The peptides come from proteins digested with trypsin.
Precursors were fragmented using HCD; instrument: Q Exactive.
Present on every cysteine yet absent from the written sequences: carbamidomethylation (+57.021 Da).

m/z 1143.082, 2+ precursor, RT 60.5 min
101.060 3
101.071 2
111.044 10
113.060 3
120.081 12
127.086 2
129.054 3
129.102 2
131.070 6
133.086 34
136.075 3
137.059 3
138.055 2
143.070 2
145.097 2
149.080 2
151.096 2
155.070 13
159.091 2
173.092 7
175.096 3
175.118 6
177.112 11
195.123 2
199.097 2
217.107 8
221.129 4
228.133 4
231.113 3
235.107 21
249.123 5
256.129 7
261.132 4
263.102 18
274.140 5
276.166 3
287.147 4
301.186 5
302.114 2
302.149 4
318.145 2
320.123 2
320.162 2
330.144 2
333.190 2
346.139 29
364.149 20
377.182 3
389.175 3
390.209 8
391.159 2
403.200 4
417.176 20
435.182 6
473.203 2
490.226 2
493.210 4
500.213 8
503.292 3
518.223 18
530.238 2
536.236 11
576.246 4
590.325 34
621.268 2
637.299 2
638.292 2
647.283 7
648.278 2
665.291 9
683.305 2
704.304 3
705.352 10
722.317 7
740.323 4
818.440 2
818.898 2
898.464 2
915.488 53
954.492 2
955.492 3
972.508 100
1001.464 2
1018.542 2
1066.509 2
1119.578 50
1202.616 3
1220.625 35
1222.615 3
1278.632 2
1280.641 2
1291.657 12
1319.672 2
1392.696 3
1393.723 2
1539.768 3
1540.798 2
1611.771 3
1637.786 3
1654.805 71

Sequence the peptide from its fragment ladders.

Neutral precursor mass: 2284.149 Da, from m/z 1143.082 at charge 2+.

y series from the C-terminal end, starting value H2O + H+ (19.018):
y1 175.118: +156.100 = R
y2 276.166: +101.048 = T
y3 390.209: +114.043 = N
y4 503.292: +113.083 = L/I
y5 590.325: +87.033 = S
y6 705.352: +115.027 = D
y7 818.440: +113.088 = L/I
y8 915.488: +97.048 = P
y9 972.508: +57.020 = G
y10 1119.578: +147.070 = F
y11 1220.625: +101.047 = T
y12 1291.657: +71.032 = A
y14 1539.768: +248.111 = a gap consistent with F + T
y15 1654.805: +115.037 = D
Difference between MH+ and the last y ion: 630.35 = a stretch that the mass alone does not identify

From these steps alone: <gap 630.35>D<gap 248.111>ATFGPLDSLNTR. Leu and Ile weigh the same, so both are written L.

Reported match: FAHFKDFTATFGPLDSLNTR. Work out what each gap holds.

630.35 = FAHFK (calculated 630.328)
248.111 = FT (calculated 248.116)
Total: 2284.128 Da calculated, 2284.149 Da from the precursor.

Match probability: 90%
Explained peaks: y1 (175.118), y2 (276.166), y3 (390.209), y4 (503.292), y5 (590.325), y6 (705.352), y7 (818.440), y8 (915.488), y9 (972.508), y10 (1119.578), y11 (1220.625), y12 (1291.657), y14 (1539.768), y15 (1654.805), y8-NH3 (898.464), y9-H2O (954.492), y11-H2O (1202.616), y15-NH3 (1637.786), y15-H2O^2+ (818.898), internal TA-CO (145.097), internal TA (173.092), internal FT-CO (221.129), internal LN (228.133), internal FT-H2O (231.113), internal DF-CO (235.107), internal FT (249.123), internal TAT-H2O (256.129), internal DF (263.102), internal TAT (274.140), internal FGP (302.149), internal FTA (320.162), internal DFT-H2O (346.139), internal DFT (364.149), internal ATFG (377.182), internal TFGP (403.200), Imm-F (120.081)